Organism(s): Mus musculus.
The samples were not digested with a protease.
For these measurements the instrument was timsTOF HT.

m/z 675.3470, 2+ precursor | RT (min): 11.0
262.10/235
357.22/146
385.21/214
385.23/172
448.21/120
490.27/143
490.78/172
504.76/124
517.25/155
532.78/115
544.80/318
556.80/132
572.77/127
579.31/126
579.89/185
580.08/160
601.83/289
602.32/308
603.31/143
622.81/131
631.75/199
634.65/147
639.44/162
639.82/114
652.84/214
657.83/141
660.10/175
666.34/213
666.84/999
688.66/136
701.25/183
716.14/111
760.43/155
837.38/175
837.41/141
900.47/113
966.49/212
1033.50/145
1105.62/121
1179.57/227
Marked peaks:
* 666.84 = parent-NH3++
* 544.80 = b10++
* 602.32 = b11++ isotope
* 601.83 = b11++
* 262.10 = y2
* 1179.57 = y10
* 385.21 = b4
* 666.34 = parent-H2O++
* 837.38 = y7
* 532.78 = y9++
* 639.82 = y11++
Peptide matches:
  AVDVKRFNSANE | 0.99
Molecular formula: C57H92N18O20
Monoisotopic mass: 1348.6735 Da
Share of listed intensity explained: 42%
Taxon: Mus musculus
Observed mass: 1348.679 Da
Order taken from the database: R6-A10